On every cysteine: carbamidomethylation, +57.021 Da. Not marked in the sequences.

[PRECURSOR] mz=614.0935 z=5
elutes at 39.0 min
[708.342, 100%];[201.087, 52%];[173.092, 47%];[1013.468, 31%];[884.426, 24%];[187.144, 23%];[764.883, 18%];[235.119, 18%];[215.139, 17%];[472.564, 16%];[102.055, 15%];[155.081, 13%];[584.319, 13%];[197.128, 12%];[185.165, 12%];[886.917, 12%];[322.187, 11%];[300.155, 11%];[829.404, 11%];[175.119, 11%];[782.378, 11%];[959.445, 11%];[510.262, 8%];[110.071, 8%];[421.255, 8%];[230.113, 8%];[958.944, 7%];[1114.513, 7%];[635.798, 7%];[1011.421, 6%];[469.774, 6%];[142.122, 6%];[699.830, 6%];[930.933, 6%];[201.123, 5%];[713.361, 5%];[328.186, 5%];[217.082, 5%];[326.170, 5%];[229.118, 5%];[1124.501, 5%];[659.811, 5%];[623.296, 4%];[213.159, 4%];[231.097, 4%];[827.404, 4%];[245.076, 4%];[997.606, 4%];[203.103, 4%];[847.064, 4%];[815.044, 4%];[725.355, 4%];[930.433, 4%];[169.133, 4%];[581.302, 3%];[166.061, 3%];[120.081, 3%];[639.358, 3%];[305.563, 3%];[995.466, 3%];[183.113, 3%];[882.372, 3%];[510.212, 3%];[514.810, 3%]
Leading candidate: AEVIDPHMSGLGSN[+0.9840]EIPGREGHGGSAYATR, 0.98
PTMs: deamidation on N14
Monoisotopic mass: 3065.4261 Da
Precursor mass error: +1.6 ppm
Bonds covered: 15 of 29
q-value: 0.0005
Source protein: Matrix extracellular phosphoglycoprotein (Mepe, Q8K4L6)
Protein's organism: Mus musculus
Observed mass: 3065.431 Da
Fragment matches: 175.119 y1 +R | 510.262 y4 +YAT | 581.302 y5 +A | 725.355 y7 +GS | 782.378 y8 +G | 659.811 y13²⁺ | 708.342 y14²⁺ +P | 472.564 y14³⁺ | 764.883 y15²⁺ +I | 829.404 y16²⁺ +E | 886.917 y17²⁺ +N[+0.9840] | 930.433 y18²⁺ +S | 958.944 y19²⁺ +G | 847.064 y25³⁺ | 201.087 b2 +AE | 300.155 b3 +V | 699.830 y14-NH3²⁺ | 173.092 a2 | 155.081 int PG | 185.165 int VI-CO | 201.123 int EV-CO | 213.159 int VI | 217.082 int N[+0.9840]E-CO | 229.118 int EV | 235.119 int PH | 245.076 int N[+0.9840]E | 326.170 int IDP | 328.186 int VID | 510.212 int PHMSG | 623.296 int PHMSGL | 102.055 imm. E | 110.071 imm. H | 930.933 y18²⁺ 13C | 959.445 y19²⁺ 13C

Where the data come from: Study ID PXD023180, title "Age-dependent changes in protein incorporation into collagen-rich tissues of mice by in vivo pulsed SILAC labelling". The sample under study is from Mus musculus. Conditions of this sample: treatment: pulsed SILAC heavy lysine diet. The proteins underwent trypsin digestion. For these spectra the fragmentation method was HCD.